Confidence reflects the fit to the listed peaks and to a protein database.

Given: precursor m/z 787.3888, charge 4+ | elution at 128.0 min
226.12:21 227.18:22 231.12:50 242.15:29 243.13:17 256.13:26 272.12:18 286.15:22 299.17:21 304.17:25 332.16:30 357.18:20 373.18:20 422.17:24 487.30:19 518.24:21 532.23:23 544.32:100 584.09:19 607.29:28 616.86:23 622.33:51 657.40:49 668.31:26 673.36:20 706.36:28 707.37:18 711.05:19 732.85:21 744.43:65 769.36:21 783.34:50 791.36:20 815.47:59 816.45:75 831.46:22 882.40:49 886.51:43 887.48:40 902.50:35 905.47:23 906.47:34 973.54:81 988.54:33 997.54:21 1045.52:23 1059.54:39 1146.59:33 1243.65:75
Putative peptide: AMLQYVGDNAGQFTTEYGNISAASIGAIQR
Assignment confidence: high, 90%
Alternatives: none
Modified residues: none
Molecular formula: C136H212N38O46S
Precursor mass error: +3.9 ppm
Measured neutral mass: 3145.526 Da
Order not shown by the fragments: A1-Y5, G7-I20, A27-R30
Peaks accounted for: 242.15 -> IGA internal, 272.12 -> VGD internal, 286.15 -> y2-NH3+, 487.30 -> y4+, 544.32 -> y5+, 607.29 -> b5+, 657.40 -> y6+, 706.36 -> b6+, 744.43 -> y7+, 815.47 -> y8+, 886.51 -> y9+, 973.54 -> y10+

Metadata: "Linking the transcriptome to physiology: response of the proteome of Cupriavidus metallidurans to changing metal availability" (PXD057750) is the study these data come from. Organism(s): Cupriavidus metallidurans CH34. Recorded for this sample: medium: Tris-buffered mineral salt medium with sodium gluconate. Peptides were produced with trypsin as the protease. Instrument = Orbitrap Exploris 480; fragmentation = HCD.